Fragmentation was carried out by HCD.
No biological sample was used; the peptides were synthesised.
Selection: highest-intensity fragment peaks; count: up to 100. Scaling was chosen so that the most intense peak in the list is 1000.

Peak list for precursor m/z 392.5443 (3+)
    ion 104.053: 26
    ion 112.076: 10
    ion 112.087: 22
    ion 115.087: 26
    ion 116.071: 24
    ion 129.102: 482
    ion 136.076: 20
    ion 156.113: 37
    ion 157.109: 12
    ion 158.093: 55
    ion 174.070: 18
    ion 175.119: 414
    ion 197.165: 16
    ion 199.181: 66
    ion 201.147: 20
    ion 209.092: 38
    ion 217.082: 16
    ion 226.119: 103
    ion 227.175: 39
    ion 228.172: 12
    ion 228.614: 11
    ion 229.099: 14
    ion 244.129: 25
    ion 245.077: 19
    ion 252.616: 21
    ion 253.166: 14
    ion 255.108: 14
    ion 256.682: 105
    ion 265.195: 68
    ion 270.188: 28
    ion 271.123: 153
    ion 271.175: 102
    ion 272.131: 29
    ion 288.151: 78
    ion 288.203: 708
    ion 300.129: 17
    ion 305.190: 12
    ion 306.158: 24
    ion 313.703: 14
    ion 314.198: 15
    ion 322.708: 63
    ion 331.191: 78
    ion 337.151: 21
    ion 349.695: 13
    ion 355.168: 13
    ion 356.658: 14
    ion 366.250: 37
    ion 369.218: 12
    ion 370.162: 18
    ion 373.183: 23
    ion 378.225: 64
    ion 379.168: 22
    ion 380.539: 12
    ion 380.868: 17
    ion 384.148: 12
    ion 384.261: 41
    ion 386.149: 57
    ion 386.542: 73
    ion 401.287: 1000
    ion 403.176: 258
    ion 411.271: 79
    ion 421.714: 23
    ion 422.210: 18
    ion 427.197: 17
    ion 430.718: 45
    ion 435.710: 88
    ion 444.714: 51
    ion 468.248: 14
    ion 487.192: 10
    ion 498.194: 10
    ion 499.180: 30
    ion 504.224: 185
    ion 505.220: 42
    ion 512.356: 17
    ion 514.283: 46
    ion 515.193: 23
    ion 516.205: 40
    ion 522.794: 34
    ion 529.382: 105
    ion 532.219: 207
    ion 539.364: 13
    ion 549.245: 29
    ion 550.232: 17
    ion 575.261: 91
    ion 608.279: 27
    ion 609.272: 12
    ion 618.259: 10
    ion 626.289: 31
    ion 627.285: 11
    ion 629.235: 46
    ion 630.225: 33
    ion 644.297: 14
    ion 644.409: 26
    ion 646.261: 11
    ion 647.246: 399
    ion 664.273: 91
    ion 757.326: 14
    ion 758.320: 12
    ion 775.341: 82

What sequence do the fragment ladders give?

Charge 3+ and m/z 392.5443 put the neutral mass of the precursor at 1174.611 Da.

y ladder, read from the C-terminal end, beginning with water plus a proton (19.018):
y1 175.119: +156.101 = R
y2 288.203: +113.084 = L/I
y3 401.287: +113.084 = L/I
y4 529.382: +128.095 = K
y5 644.409: +115.027 = D
Whole peptide (MH+) minus the last y ion: 531.21 = a gap of unknown composition

Series: b; read from: N-terminus; start: a proton (1.007):
b2 288.151: +287.144 = a mass that would fit M + R, or T + W
b3 403.176: +115.025 = D
b4 532.219: +129.043 = E
b5 647.246: +115.027 = D
b6 775.341: +128.095 = K
Beyond the last b ion, up to the whole peptide (MH+, less water): 382.27 = a gap of unknown composition

Together the steps give [287.144 Da]DEDKLLR, with each open stretch written as its mass. Read L as L or I.

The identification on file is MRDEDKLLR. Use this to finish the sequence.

Gap 287.144 -> MR (287.142)
Peptide mass: 1174.613 Da (calculated).

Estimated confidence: 0.99
Interpreted peaks:
  104.053 imm M
  112.087 imm R-NH3
  157.109 y1-H2O
  158.093 y1-NH3
  175.119 y1
  199.181 internal LL-CO
  201.147 y3^2
  217.082 internal DE-CO
  227.175 internal LL
  244.129 internal DK
  245.077 internal DE
  256.682 y4-NH3^2
  265.195 y4^2
  271.123 b2-NH3
  271.175 y2-NH3
  288.151 b2
  288.203 y2
  313.703 y5-H2O^2
  314.198 y5-NH3^2
  322.708 y5^2
  378.225 y6-H2O^2
  379.168 b6-H2O^2
  384.261 y3-NH3
  386.149 b3-NH3
  386.542 precursor-H2O^3
  401.287 y3
  403.176 b3
  435.710 b7-H2O^2
  444.714 b7^2
  504.224 a4
  512.356 y4-NH3
  514.283 y8-NH3^2
  515.193 b4-NH3
  516.205 internal RDED
  522.794 y8^2
  529.382 y4
  532.219 b4
  629.235 b5-H2O
  630.225 b5-NH3
  644.409 y5
  647.246 b5
  757.326 b6-H2O
  758.320 b6-NH3
  775.341 b6